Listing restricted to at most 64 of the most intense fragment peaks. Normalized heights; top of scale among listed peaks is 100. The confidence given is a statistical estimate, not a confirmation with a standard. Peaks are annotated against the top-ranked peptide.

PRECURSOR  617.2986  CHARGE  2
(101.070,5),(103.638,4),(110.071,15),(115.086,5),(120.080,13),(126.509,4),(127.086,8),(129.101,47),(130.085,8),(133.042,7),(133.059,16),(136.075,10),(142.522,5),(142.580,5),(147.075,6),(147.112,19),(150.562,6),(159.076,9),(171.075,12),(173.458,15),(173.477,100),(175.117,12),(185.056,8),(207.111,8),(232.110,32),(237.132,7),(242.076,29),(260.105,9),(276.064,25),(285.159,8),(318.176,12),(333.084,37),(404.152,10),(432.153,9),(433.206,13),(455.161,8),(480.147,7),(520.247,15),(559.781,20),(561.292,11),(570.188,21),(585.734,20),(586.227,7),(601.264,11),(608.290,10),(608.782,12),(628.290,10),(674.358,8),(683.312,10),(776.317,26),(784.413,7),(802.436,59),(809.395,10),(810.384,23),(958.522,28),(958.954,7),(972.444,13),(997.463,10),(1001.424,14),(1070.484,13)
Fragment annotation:
129.10	y1-H2O
130.09	y1-NH3
133.04	imm(C(cam))
147.11	y1
276.06	b2
318.18	y3
333.08	b3
432.15	b4
433.21	y4
559.78	y11 2+
561.29	y5
608.29	prec-H2O 2+
608.78	prec-NH3 2+
784.41	y8-H2O
802.44	y8
958.52	y10
Best hit: DC[+57.0215]GVGAIKDGNK (confidence 0.99)
Modifications: carbamidomethylation on C2; Mass error: +0.6 ppm; Intensity explained: 35%; Measured neutral mass: 1232.583 Da

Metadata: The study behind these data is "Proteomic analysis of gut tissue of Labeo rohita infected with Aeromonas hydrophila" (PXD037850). Sample: Labeo rohita. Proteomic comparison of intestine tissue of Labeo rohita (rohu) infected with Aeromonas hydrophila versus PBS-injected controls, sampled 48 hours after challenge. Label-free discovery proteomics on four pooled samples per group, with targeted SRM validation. Recorded for this sample: material: intestine tissue; treatment: vehicle (PBS injection); time: 48 hours post infection. For digestion, trypsin was used. Data were collected with HCD fragmentation on Orbitrap Fusion.